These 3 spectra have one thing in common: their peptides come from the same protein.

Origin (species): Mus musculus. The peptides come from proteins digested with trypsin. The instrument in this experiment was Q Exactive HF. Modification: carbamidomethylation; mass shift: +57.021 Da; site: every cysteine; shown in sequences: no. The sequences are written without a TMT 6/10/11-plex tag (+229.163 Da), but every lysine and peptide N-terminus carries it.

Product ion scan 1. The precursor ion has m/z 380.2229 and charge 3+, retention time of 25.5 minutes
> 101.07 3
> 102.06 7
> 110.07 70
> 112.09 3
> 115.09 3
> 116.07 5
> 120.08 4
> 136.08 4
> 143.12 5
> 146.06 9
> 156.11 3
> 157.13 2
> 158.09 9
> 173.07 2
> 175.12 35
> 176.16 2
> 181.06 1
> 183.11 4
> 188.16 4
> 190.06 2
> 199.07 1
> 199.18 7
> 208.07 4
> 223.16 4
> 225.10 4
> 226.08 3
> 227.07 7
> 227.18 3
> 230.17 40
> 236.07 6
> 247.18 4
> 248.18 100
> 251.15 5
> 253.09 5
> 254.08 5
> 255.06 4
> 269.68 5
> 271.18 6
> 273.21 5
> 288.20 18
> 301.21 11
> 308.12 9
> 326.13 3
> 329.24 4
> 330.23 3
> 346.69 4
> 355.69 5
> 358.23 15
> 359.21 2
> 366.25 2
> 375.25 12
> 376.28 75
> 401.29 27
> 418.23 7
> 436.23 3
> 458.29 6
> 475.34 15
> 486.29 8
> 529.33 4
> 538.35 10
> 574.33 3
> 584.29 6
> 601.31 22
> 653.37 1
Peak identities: 175.12 (y(1)+ +R), 288.20 (y(2)+ +L), 401.29 (y(3)+ +L), 538.35 (y(4)+ +H), 269.68 (y(4)++), 653.37 (y(5)+ +D), 301.21 (b(1)+ +A), 358.23 (b(2)+ +G), 486.29 (b(3)+ +Q), 601.31 (b(4)+ +D), 158.09 (y(1)-NH3+), 271.18 (y(2)-NH3+), 584.29 (b(4)-NH3+), 273.21 (a(1)+), 330.23 (a(2)+), 458.29 (a(3)+), 101.07 (imm. Q), 110.07 (imm. H), 112.09 (imm. R-NH3), 230.17 (tag ion)
Match: AGQDHLLR
Chance of being right: 99%

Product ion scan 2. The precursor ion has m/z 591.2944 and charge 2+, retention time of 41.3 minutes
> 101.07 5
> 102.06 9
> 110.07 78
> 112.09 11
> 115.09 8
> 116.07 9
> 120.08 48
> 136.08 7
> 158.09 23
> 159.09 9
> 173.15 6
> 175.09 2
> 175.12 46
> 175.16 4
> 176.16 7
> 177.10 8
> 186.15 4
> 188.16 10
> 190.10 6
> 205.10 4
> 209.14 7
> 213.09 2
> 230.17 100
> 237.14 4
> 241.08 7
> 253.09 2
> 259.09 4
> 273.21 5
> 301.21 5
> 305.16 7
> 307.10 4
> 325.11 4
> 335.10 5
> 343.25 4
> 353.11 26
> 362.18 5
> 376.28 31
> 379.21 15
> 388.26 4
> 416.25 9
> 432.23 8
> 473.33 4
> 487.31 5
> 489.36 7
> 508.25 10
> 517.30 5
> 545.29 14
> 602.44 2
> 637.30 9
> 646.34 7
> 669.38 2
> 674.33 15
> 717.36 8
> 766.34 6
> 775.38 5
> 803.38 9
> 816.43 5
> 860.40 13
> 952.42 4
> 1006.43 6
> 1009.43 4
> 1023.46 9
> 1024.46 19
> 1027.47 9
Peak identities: 175.12 (y(1)+ +R), 379.21 (y(3)+ +GF), 508.25 (y(4)+ +E), 637.30 (y(5)+ +E), 766.34 (y(6)+ +E), 416.25 (b(1)+ +W), 545.29 (b(2)+ +E), 674.33 (b(3)+ +E), 803.38 (b(4)+ +E), 860.40 (b(5)+ +G), 158.09 (y(1)-NH3+), 305.16 (y(2)-NH3+), 362.18 (y(3)-NH3+), 388.26 (a(1)+), 517.30 (a(2)+), 646.34 (a(3)+), 775.38 (a(4)+), 102.06 (imm. E), 112.09 (imm. R-NH3), 120.08 (imm. F), 159.09 (imm. W), 230.17 (tag ion)
Match: WEEEGFR
Chance of being right: 99%

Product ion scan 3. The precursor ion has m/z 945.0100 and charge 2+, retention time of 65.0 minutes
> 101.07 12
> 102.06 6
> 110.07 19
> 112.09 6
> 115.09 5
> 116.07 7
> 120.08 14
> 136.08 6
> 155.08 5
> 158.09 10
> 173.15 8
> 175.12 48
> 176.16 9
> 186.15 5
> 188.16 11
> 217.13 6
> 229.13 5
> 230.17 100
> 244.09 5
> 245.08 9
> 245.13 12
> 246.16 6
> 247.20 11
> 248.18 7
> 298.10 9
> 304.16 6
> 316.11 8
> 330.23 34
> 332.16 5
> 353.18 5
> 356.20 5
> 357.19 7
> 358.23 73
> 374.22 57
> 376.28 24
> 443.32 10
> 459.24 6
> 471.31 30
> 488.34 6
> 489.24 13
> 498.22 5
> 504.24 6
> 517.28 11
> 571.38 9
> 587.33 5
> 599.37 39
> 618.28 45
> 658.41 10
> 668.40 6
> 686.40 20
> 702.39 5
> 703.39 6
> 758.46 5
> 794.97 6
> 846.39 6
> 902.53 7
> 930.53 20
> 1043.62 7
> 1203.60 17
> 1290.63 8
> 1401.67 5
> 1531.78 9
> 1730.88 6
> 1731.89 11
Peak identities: 175.12 (y(1)+ +R), 246.16 (y(2)+ +A), 374.22 (y(3)+ +Q), 489.24 (y(4)+ +D), 618.28 (y(5)+ +E), 846.39 (y(7)+ +LD), 1203.60 (y(10)+ +PFI), 1290.63 (y(11)+ +S), 1531.78 (y(13)+ +LQ), 358.23 (b(1)+ +Q), 471.31 (b(2)+ +L), 599.37 (b(3)+ +Q), 686.40 (b(4)+ +S), 930.53 (b(6)+ +PF), 1043.62 (b(7)+ +I), 158.09 (y(1)-NH3+), 229.13 (y(2)-NH3+), 356.20 (y(3)-H2O+), 357.19 (y(3)-NH3+), 1401.67 (y(12)-NH3+), 668.40 (b(4)-H2O+), 330.23 (a(1)+), 443.32 (a(2)+), 571.38 (a(3)+), 658.41 (a(4)+), 902.53 (a(6)+), 217.13 (internal-PF-CO), 244.09 (internal-DQ), 245.08 (internal-DE), 245.13 (internal-PF), 332.16 (internal-SPF), 101.07 (imm. Q), 102.06 (imm. E), 112.09 (imm. R-NH3), 120.08 (imm. F), 230.17 (tag ion)
Match: QLQSPFILDEDQAR
Chance of being right: 99%

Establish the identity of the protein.
UDP-N-acetylhexosamine pyrophosphorylase-like protein 1 (Uap1l1, Q3TW96).

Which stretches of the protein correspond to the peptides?
AGQDHLLR (14-21), WEEEGFR (93-99), QLQSPFILDEDQAR (487-500).

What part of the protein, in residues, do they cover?
The protein has 507 residues and they cover 29 of them (6%).